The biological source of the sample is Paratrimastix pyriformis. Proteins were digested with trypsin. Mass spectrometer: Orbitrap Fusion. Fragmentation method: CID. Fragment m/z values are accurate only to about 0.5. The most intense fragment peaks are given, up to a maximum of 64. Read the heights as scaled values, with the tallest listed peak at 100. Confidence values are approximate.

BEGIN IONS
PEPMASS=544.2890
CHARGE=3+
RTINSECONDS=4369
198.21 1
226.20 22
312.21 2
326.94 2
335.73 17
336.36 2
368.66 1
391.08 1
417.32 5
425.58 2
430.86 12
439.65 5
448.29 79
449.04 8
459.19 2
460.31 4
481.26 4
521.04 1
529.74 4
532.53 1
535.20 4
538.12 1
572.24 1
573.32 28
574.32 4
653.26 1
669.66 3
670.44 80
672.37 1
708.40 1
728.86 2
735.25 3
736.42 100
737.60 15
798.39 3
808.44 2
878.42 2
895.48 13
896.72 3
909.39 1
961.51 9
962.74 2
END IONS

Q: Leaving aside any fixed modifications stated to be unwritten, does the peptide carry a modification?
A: Yes, record a TMT 6/10/11-plex tag on the N-terminus.

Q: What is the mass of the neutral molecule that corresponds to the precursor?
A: 1629.845 Da, where the mass equals 3 times (m/z − 1.00728).

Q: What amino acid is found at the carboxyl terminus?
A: It is arginine (R).

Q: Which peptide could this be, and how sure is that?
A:
- (tmt)-TELYPQPNFHR (0.99)

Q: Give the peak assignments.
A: {"y3": 459.19, "y5": 670.44, "y5^2+": 335.73, "y6": 798.39, "y7": 895.48, "y7^2+": 448.29, "b2": 460.31, "b4": 736.42, "b5^2+": 417.32, "b6": 961.51, "b6^2+": 481.26, "b10^2+": 728.86, "y7-NH3": 878.42, "y4 or b3": 573.32, "b4 iso1": 737.60}

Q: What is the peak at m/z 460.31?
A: The signal at m/z 460.31 corresponds to b2, namely the first 2 residues (TE), charge 1+.

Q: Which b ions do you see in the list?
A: b2, b4, b5, b6 and b10.

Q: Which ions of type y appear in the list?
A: y3, y5, y6 and y7.

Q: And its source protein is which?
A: DOMON domain-containing protein (PAPYR_83, A0ABQ8UWN4), residues 16 to 26.